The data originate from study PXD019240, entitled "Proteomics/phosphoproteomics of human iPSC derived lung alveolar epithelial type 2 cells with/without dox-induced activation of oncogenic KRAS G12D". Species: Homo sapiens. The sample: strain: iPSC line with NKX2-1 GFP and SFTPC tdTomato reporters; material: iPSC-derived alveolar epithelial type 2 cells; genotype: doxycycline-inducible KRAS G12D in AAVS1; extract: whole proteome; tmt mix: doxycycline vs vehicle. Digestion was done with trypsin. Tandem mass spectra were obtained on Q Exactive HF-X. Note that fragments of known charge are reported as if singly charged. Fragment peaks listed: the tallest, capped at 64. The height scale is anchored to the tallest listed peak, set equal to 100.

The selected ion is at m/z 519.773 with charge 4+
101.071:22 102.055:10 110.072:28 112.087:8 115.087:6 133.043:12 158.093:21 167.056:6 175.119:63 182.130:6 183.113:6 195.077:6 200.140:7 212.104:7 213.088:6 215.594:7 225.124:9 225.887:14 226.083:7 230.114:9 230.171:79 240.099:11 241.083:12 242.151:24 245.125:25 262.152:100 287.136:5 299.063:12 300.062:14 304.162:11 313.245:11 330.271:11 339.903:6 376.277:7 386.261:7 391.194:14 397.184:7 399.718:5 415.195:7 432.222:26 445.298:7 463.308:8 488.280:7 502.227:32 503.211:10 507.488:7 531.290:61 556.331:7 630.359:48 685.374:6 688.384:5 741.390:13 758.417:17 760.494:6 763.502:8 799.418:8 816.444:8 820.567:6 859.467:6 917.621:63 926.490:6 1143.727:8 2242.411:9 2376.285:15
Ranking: {"IQESK[+229.1629]NQC[+57.0215]TQVVQER": "99%"}
Mods: a TMT 6/10/11-plex tag on K5 and carbamidomethylation on C8 | Formula: C82[13C]4H147N26[15N]O30S | Share of listed intensity explained: 44% | Cleavages seen: 8 of 14 | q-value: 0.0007 | Protein: Desmoplakin (DSP, P15924) | Position in protein: 1798-1812 | Taxon: Homo sapiens | Precursor neutral mass: 2075.063 Da
Ions assigned: 230.171: cleaved tag; 175.119: y1+; 531.290: y4+; 630.359: y5+; 432.222: y3+; 242.151: b2+; 101.071: imm(Q); 158.093: y1-NH3+; 758.417: y6+; 741.390: y6-NH3+; 133.043: imm(C(cam)); 304.162: y2+; 102.055: imm(E); 225.124: b2-NH3+; 112.087: imm(R-NH3); 415.195: y3-NH3+; 859.467: y7+; 287.136: y2-NH3+; 688.384: internal-ESK[+229.1629]N